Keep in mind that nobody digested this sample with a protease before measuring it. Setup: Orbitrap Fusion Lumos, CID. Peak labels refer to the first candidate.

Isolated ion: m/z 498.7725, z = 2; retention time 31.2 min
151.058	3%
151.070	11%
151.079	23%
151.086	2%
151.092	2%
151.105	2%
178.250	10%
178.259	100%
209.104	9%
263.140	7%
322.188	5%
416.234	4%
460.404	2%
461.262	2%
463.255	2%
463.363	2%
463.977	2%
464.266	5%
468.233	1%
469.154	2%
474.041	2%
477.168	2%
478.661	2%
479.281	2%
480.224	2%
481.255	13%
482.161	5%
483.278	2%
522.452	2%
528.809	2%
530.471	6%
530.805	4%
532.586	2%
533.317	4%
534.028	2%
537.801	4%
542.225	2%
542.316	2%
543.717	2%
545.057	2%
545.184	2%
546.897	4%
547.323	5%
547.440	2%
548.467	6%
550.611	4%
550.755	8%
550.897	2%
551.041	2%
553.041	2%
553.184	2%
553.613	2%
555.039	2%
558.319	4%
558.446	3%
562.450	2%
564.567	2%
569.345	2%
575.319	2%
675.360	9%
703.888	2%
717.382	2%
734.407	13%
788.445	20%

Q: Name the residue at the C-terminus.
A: Phenylalanine, i.e. F.

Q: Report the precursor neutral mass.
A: 995.530 Da, obtained as 2 × (m/z − 1.00728).

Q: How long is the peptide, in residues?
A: Residues: 9.

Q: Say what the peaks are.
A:
263.140  y2 +PF
675.360  y6
788.445  y7 +L
463.255  y8++ +H
209.104  b2 +AH
322.188  b3 +L
734.407  b7
416.234  b8++ +P
717.382  b7-NH3

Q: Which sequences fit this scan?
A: AHLARANPF - secure, 99%

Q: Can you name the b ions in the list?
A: b2, b3, b7 and b8.